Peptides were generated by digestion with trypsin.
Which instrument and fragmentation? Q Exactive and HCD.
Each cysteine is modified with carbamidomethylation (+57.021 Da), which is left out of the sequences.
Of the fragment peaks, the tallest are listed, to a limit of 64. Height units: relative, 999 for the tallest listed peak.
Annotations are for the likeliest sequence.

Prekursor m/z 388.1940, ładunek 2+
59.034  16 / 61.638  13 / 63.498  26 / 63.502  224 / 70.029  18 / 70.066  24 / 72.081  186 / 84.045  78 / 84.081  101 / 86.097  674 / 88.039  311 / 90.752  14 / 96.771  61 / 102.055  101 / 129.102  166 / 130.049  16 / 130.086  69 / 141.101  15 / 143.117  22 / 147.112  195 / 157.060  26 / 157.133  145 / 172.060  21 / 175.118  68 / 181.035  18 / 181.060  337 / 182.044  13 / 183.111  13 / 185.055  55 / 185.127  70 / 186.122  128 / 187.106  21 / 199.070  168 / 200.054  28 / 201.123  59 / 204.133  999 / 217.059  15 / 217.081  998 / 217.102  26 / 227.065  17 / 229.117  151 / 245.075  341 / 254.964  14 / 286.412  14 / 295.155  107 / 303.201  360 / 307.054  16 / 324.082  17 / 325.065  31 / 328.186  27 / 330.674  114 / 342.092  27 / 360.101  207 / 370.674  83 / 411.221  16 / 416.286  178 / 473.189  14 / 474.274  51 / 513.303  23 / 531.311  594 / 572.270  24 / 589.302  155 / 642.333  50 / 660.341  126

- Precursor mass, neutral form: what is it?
  Using (m/z − 1.00728) × 2, the mass is 774.373 Da.

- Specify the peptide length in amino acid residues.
  7 residues in total.

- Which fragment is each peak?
  Imm-V (72.081), Imm-E-H2O (84.045), Imm-K-NH3 (84.081), Imm-L/I (86.097), a1+ (88.039), Imm-E (102.055), y1-H2O+ (129.102), y1-NH3+ (130.086), y1+ (147.112), y2-H2O+ (186.122), y2-NH3+ (187.106), int(DL-CO) (201.123), y2+ (204.133), a2+ (217.081), b2-H2O+ (227.065), int(DL) (229.117), b2+ (245.075), y3+ (303.201), int(DLV) (328.186), b3-H2O+ (342.092), b3+ (360.101), y4+ (416.286), b4+ (473.189), y5-H2O+ (513.303), y5+ (531.311)

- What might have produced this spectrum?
  1) DEDLVGK: very high, 98%

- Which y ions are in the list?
  y1, y2, y3, y4 and y5.

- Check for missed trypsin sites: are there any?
  Count: 0.

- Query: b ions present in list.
  b2, b3 and b4.